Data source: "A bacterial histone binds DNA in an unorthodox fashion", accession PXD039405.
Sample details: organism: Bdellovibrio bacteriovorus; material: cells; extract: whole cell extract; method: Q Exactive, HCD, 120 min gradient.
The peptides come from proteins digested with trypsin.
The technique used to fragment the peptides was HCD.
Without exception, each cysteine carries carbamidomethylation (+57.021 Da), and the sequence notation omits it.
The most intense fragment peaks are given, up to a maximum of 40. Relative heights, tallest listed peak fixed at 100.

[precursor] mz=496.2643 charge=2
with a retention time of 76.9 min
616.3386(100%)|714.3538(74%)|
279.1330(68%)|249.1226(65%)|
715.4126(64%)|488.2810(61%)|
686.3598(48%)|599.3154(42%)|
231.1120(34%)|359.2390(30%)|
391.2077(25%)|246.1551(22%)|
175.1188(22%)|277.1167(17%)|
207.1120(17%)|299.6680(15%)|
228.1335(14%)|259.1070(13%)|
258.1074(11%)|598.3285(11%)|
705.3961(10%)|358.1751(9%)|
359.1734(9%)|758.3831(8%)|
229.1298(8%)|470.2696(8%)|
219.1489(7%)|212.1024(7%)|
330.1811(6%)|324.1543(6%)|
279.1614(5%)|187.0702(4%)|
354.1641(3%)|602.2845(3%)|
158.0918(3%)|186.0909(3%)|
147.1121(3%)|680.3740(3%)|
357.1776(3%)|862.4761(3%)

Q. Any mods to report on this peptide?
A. No reportable modification.

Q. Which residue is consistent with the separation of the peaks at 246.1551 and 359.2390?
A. Between the peaks lies a gap of 113.0839, matching leucine or isoleucine (L/I), for which the residue mass is 113.0841.

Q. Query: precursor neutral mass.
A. 990.514 Da, where the mass equals 2 times (m/z − 1.00728).

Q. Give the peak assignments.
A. {"y1 +R": 175.1188, "y2 +A": 246.1551, "y3 +L": 359.2390, "y4 +E": 488.2810, "y5 +Q": 616.3386, "y6 +V": 715.4126, "y7 +F": 862.4761, "b2 +EF": 277.1167, "y1-NH3": 158.0918, "y2-NH3": 229.1298, "y4-H2O": 470.2696, "y5-H2O": 598.3285, "y5-NH3": 599.3154, "y5-H2O^2": 299.6680, "b2-H2O": 259.1070, "b3-H2O": 358.1751, "a2": 249.1226, "int(VQ)": 228.1335, "int(QE)": 258.1074, "int(VQE)": 357.1776}

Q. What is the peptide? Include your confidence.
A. EFVQELAR
Chance of being right: 99%

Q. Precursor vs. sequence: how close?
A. The calculated value is m/z 496.2640, and the resulting error is +0.6 ppm.

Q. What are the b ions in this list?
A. b2.

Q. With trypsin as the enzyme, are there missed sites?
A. No.

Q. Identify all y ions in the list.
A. y1, y2, y3, y4, y5, y6 and y7.